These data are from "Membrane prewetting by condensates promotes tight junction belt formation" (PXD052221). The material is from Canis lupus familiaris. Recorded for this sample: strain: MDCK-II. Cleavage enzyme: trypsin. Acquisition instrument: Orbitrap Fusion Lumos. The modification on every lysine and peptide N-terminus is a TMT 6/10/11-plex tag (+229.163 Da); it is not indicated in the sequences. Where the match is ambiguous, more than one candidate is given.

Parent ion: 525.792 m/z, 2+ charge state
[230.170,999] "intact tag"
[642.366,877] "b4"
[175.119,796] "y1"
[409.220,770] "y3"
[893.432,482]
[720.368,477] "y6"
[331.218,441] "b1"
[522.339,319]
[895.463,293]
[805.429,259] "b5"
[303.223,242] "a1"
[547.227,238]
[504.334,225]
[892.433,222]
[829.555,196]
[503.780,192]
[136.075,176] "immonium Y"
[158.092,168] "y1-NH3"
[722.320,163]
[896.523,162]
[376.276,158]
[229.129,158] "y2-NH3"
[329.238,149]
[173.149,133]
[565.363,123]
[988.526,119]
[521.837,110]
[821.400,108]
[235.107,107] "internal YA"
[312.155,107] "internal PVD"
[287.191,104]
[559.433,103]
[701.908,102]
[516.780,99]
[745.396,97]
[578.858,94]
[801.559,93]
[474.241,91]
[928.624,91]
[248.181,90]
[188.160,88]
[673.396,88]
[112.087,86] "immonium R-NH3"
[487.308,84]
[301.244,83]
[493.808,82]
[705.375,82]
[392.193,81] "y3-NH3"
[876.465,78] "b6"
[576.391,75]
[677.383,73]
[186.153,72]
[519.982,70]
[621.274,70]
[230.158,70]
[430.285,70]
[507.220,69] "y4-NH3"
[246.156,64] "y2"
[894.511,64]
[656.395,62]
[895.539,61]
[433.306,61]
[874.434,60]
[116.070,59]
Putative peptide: TPVDYAR
P(correct): 0.75
Competing matches: none